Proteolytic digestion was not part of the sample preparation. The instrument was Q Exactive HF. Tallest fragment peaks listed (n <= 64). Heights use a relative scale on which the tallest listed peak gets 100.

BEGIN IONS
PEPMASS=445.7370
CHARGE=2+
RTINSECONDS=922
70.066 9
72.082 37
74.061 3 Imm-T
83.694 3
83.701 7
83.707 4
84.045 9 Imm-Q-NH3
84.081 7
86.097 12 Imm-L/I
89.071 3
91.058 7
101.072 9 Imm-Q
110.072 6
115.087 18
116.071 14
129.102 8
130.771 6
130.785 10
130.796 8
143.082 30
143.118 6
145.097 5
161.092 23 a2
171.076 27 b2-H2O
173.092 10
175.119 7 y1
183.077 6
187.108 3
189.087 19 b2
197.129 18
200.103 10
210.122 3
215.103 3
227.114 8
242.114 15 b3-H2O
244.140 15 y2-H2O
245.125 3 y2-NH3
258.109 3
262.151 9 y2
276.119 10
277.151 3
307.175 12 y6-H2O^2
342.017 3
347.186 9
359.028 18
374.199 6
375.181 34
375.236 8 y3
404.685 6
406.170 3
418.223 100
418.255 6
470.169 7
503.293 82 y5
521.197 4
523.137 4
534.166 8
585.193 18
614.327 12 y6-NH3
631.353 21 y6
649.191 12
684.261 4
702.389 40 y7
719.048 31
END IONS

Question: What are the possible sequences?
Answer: STAQGAISR
Match probability: 99%
Other contenders: none in contention

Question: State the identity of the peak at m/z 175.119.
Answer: m/z 175.119 is identified as y1, representing the last residue (R), charge 1+.